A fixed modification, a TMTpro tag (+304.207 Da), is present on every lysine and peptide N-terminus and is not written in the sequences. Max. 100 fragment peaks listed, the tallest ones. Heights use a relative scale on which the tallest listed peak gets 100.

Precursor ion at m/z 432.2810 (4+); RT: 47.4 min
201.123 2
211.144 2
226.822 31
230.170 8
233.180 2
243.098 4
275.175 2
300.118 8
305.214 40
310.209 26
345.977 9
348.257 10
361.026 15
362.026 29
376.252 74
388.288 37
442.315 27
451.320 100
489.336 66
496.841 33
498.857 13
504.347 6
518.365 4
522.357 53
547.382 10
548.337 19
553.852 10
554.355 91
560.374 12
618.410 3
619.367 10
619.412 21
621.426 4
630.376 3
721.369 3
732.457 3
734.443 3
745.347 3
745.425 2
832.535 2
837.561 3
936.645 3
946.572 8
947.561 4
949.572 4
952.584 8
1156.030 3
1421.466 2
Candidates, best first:
* AIAKDPAK (99%)
PTMs: only the fixed ones
Calculated mass: 1725.0970 Da
Error: -1.2 ppm
Explained intensity: 66%
Source protein: NADP-dependent malate dehydrogenase (Bd1834, Q6MM14)
Position in protein: 62-69
Residues the ladder does not order: none
Assignments: y1 451.320; b5++ 554.355; b1 376.252; b2 489.336; y2 522.357; cleaved tag 305.214; b4++ 496.841; y3++ 310.209; y3 619.412; internal KD 548.337; b3 560.374; a1 348.257; y2-H2O 504.347; internal IAKD 732.457; y4 734.443

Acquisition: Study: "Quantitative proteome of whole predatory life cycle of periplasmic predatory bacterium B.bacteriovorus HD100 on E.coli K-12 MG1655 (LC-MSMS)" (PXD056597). The biological material was derived from Bdellovibrio bacteriovorus HD100. Proteolysis: trypsin. Measurements were performed with Orbitrap Fusion Lumos as the instrument.